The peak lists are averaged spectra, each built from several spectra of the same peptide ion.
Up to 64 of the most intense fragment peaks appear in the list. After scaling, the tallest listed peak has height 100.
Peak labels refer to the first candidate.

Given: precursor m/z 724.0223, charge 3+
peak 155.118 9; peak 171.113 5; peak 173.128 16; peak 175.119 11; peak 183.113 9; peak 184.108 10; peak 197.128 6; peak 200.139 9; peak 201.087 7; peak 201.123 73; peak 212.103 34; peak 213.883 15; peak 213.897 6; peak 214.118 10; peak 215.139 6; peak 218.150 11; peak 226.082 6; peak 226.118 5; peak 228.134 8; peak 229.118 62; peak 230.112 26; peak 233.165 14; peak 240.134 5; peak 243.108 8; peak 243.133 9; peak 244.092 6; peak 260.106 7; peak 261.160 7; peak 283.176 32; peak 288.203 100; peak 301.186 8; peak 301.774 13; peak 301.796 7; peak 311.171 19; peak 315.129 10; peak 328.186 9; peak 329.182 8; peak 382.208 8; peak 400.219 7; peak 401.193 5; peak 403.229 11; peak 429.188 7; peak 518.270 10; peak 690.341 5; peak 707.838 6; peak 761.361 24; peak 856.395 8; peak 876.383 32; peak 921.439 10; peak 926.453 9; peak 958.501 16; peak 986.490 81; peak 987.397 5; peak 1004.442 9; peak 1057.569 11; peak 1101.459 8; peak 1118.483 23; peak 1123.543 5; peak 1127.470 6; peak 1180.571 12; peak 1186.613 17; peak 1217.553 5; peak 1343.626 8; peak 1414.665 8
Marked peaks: 171.113 internal-VA | 173.128 internal-TV-CO | 175.119 y1 | 183.113 internal-TV-H2O | 200.139 internal-NI-CO | 201.087 internal-AE | 201.123 internal-TV | 212.103 b3-H2O | 226.082 internal-EN-H2O | 226.118 internal-PQ | 228.134 internal-NI | 229.118 internal-DI | 230.112 b3 | 244.092 internal-EN | 288.203 y2 | 301.186 a4 | 311.171 b4-H2O | 315.129 internal-AEN | 329.182 b4 | 382.208 b5-H2O | 400.219 b5 | 403.229 y3 | 429.188 internal-AYGH | 690.341 y6 | 707.838 y13++ | 921.439 y17++ | 986.490 y9 | 1123.543 y10 | 1180.571 y11 | 1343.626 y12 | 1414.665 y13
Candidate: AGTVAENIAYGHPQATADDIR
Match probability: 99%
Modified residues: none; Calculated monoisotopic mass: 2169.0451 Da; Backbone bonds with an ion: 12 of 20

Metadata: Sample organism: Escherichia coli. Fragmentation was carried out by HCD.